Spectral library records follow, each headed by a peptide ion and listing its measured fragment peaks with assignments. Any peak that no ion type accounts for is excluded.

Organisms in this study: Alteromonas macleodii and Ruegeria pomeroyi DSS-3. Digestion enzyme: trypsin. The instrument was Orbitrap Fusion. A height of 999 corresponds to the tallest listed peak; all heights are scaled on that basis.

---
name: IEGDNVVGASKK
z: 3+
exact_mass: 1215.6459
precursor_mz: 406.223
masses: [215.139,243.133,275.207,287.098,362.242,386.166,415.184,433.277,472.288,490.298,529.223,589.367,628.292]
heights: [265,137,132,145,133,80,67,75,77,999,196,466,108]
annotation: ["a2","b2","y2","internal GDN","y3","internal GDNV","b4","y4","y5-H2O","y5","b5","y6","b6"]
Chance of being right: 99%

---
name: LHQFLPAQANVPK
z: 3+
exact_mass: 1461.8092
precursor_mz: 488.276
masses: [226.155,244.165,251.150,282.181,297.155,368.193,379.208,412.735,498.282,526.277,528.315,581.303,611.367,639.358,656.371,727.409,824.461]
heights: [172,999,791,152,247,173,906,174,162,744,302,225,136,667,280,235,243]
annotation: ["y2-H2O","y2","b2","internal LPA","internal PAQ","internal PAQA","b3","y8^2+","a4","b4","y5","internal PAQANV","a5","b5","y6","y7","y8"]
Chance of being right: 99%

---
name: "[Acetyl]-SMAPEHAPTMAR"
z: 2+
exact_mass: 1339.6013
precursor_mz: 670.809
masses: [158.093,175.119,233.095,243.080,261.090,304.130,332.127,364.162,392.200,505.248,540.767,575.297,646.333,783.390,912.426,1009.486]
heights: [127,717,143,836,541,106,249,181,351,466,149,748,561,345,186,999]
annotation: ["y1-NH3","y1","a2","b2-H2O","b2","a3","b3","internal PEH","y7^2+","y9^2+","y10^2+","y5","y6","y7","y8","y9"]
Chance of being right: 99%

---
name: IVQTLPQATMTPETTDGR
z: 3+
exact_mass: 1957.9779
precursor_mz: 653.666
masses: [171.113,175.119,185.165,199.071,199.108,212.103,213.160,217.081,226.119,227.102,228.134,230.113,232.140,297.156,341.218,388.183,398.201,424.256,442.266,537.340,549.262,555.349,630.290,678.303,693.819,775.357,876.406,1007.446,1108.489,1179.531]
heights: [87,137,375,142,104,133,197,82,296,89,68,67,522,220,96,304,85,162,115,119,275,109,73,143,73,999,294,135,87,114]
annotation: ["internal TP-CO","y1","a2","internal TD-H2O","internal TP","internal QT-H2O","b2","internal TD","internal PQ","internal PE","internal VQ","internal QT","y2","internal PQA","b3","y7^2+","internal PQAT","b4-H2O","b4","b5-H2O","y5","b5","internal PQATMT","y6","y13-H2O^2+","y7","y8","y9","y10","y11"]
Chance of being right: 99%